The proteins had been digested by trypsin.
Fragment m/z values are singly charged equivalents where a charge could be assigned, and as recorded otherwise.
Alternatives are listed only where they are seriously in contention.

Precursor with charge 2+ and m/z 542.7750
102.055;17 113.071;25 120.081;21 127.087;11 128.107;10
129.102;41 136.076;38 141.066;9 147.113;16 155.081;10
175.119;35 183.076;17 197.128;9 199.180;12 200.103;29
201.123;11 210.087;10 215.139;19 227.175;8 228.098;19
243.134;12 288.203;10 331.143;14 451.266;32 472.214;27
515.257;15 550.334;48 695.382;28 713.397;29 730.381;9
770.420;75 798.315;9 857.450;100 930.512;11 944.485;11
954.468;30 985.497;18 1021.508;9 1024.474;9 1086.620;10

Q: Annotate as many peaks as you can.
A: y1 +R (175.119); y2 +L (288.203); y3 +Y (451.266); y4 +V (550.334); y5 +Y (713.397); y6 +G (770.420); y7 +S (857.450); y8 +S (944.485); b1 +[+26.0157]-N (141.066); b2 +S (228.098); b2-H2O (210.087); a1 (113.071); a2 (200.103); Y immonium (136.076)

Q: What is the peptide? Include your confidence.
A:
1. [+26.0157]-NSSGYVYLR [very likely, 90%]

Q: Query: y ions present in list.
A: y1, y2, y3, y4, y5, y6, y7 and y8.

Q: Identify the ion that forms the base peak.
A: The signal at m/z 857.450 corresponds to y7, namely the last 7 residues (SGYVYLR), charge 1+.